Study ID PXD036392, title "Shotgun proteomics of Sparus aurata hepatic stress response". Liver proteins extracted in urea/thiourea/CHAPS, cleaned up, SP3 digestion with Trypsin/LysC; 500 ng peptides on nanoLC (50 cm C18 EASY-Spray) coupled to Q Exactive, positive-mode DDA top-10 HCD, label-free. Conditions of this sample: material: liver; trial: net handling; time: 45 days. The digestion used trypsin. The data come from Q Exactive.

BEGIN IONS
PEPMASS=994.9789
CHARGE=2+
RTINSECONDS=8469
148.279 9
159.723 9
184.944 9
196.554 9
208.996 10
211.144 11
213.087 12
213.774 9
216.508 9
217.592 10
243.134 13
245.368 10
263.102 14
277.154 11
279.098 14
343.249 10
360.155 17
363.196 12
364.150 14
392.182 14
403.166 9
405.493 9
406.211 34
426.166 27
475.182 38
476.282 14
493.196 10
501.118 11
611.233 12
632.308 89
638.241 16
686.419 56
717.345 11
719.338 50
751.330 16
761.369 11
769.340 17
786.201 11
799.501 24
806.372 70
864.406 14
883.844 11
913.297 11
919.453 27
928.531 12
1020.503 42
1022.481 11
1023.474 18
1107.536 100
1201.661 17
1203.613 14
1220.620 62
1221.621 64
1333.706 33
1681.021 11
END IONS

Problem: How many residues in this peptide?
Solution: The peptide is 17 residues long.

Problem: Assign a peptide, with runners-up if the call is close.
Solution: ETFDYLLSTLSSPEC[Carbamidomethyl]VK, 99%

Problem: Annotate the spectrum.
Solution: 213.087 (b2-H2O); 263.102 (int. FD); 277.154 (int. YL); 279.098 (int. DY); 360.155 (b3-H2O); 364.150 (int. TFD); 392.182 (int. DYL); 406.211 (y3); 426.166 (int. FDY); 475.182 (b4-H2O); 493.196 (b4); 632.308 (y5); 638.241 (b5-H2O); 719.338 (y6); 751.330 (b6-H2O); 769.340 (b6); 806.372 (y7); 864.406 (b7-H2O); 919.453 (y8); 1020.503 (y9); 1107.536 (y10); 1220.620 (y11); 1221.621 (y11 M+1); 1333.706 (y12)

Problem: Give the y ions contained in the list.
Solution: y3, y5, y6, y7, y8, y9, y10, y11 and y12.

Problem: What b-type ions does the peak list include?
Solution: b4 and b6.

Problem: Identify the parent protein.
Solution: D-amino-acid oxidase (DAO, A0A671X9M5), residues 81 to 97.

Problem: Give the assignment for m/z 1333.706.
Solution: Assignment for m/z 1333.706: y12, i.e. the last 12 residues (LLSTLSSPECVK), charge 1+.